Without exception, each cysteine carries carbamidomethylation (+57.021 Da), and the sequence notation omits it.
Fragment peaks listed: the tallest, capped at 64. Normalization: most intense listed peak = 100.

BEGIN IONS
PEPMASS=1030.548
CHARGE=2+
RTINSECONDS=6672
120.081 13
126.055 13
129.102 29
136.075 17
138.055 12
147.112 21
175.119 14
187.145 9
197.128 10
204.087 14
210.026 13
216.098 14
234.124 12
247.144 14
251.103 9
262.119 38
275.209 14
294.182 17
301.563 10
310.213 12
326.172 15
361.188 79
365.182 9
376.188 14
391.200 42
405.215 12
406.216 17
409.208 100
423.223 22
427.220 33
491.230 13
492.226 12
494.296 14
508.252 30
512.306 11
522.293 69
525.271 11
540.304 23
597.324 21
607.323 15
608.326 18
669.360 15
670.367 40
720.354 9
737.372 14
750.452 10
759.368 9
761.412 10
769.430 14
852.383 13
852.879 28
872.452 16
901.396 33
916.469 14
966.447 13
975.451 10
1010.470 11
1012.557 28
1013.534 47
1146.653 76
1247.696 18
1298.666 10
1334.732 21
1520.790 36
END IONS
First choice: (-17.03)-QITTIGESTPGLEQYAIKK
Confidence: 99%
Close rivals: nothing close
Modified residues: cyclisation to pyroglutamate on the N-terminus
Chemical formula: C92H150N22O31
Backbone bonds with an ion: 10 of 18
Protein match: T-complex protein 1 subunit theta (DPMN_046421, A0A9D4I0I3)
Protein positions: 368-386
Order not fixed by the main ion series: Q1-T3, P10-E13, Q14-I17
Ion assignments: 147.11 y1; 275.21 y2; 750.45 y6; 1146.65 y10; 1247.70 y11; 1334.73 y12; 1520.79 y14; 326.17 b3; 427.22 b4; 540.30 b5; 597.32 b6; 129.10 y1-H2O; 409.21 b4-H2O; 522.29 b5-H2O; 197.13 a2; 512.31 a5; 525.27 int(PGLEQ); 136.08 Y immonium

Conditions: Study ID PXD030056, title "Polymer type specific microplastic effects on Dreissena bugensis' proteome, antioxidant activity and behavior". The sample originates from Dreissena rostriformis bugensis. Enzyme used for proteolysis: trypsin. Instrument | Q Exactive HF-X.